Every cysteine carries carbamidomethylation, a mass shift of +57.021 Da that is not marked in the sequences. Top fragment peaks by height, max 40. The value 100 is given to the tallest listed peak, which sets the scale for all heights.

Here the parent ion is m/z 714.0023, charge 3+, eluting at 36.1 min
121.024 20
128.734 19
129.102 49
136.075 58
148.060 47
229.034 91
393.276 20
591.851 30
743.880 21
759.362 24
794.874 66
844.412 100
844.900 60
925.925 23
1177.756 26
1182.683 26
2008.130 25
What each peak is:
- y1, 148.060
- b13(2+), 759.362
- b14(2+), 794.874
- b15(2+), 844.412
- b16(2+), 925.925
- immonium Y, 136.075
Top candidate: KIGGSERCPRCSQ(+0.98)AVYAAE (0.60); else KIGGSERCPR(+0.98)CSQAVYAAE (0.10); else KIGGSER(+0.98)CPRCSQAVYAAE (0.10)
Measured neutral mass: 2138.985 Da

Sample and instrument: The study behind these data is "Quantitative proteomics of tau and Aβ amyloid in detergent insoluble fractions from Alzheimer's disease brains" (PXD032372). Species of origin: Homo sapiens. Sample details: material: frontal cortex; clinical group: Alzheimer's disease. Digestion enzyme: Lys-N. Fragmentation by HCD; spectra measured on Orbitrap Eclipse.